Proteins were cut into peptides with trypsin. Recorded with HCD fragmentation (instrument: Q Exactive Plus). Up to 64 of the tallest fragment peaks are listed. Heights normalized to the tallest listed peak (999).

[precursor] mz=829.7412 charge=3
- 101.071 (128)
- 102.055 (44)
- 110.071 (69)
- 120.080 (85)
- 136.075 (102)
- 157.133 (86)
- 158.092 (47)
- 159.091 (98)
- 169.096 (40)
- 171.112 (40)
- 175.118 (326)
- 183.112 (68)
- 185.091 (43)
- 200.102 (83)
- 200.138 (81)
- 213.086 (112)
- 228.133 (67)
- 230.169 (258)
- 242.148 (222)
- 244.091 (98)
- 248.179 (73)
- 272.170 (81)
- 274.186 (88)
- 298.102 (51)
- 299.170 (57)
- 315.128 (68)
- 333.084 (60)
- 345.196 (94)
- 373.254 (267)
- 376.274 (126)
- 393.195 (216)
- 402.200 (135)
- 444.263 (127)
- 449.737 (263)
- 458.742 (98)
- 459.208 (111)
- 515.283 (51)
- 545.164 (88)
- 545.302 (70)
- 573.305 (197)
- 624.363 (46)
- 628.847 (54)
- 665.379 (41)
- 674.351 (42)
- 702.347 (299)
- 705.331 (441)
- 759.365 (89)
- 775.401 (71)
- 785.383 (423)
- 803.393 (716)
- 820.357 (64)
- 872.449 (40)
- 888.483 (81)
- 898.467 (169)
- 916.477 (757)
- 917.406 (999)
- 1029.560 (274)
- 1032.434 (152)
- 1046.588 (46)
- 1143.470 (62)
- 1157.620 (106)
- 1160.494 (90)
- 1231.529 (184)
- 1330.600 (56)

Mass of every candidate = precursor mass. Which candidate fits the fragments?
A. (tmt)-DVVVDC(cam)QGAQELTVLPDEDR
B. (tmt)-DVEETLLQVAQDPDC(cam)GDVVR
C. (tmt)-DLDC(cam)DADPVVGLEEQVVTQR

Answer: B
Matched b and y ions: 3 for A, 20 for B and 3 for C.

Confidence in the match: 0.99
Interpreted peaks: {"101.071": "Q immonium", "102.055": "E immonium", "158.092": "y1-NH3", "171.112": "VA internal", "175.118": "y1", "185.091": "DP-CO internal", "200.102": "AQ internal", "200.138": "QV-CO internal", "213.086": "DP internal", "228.133": "QV internal", "230.169": "cleaved tag", "242.148": "LQ internal", "244.091": "QD internal", "274.186": "y2", "299.170": "QVA internal", "315.128": "AQD internal", "333.084": "DC(cam)G internal", "345.196": "b1", "373.254": "y3", "444.263": "b2", "459.208": "y8 2+", "545.164": "PDC(cam)GD internal", "545.302": "y5", "573.305": "b3", "674.351": "a4", "702.347": "b4", "705.331": "y6", "775.401": "a5", "785.383": "b5-H2O", "803.393": "b5", "820.357": "y7", "888.483": "a6", "898.467": "b6-H2O", "916.477": "b6", "917.406": "y8", "1029.560": "b7", "1032.434": "y9", "1143.470": "y10-NH3", "1157.620": "b8", "1160.494": "y10", "1231.529": "y11", "1330.600": "y12"}